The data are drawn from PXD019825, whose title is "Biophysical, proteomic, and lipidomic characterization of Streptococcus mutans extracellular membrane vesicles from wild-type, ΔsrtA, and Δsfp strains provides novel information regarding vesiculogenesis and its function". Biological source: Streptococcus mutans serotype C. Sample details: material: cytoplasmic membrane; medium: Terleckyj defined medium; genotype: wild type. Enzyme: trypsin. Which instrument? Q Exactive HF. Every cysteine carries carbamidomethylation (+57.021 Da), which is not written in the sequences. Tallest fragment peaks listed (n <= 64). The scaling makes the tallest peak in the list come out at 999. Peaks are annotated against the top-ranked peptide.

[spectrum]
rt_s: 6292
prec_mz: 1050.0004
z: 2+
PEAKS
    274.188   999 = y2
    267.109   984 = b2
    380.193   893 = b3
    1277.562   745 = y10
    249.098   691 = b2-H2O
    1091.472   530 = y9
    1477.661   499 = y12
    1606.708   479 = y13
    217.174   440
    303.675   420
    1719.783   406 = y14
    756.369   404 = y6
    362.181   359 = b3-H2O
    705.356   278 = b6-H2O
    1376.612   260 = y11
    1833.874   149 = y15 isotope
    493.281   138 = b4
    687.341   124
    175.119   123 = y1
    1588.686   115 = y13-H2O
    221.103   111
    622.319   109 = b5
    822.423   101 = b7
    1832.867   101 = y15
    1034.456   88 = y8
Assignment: EHLLETVWGYDYFGDVR, 0.99
Mods: none; Calculated mass: 2097.9796 Da; Share of listed intensity explained: 89%; Bond coverage: 11 of 16; Source protein: Transcriptional regulatory protein WalR (covR, Q93MY4); Protein positions: 182-198; Precursor neutral mass: 2097.986 Da; Stretches of unproven order: E1-H2, Y10-D11, Y12-D15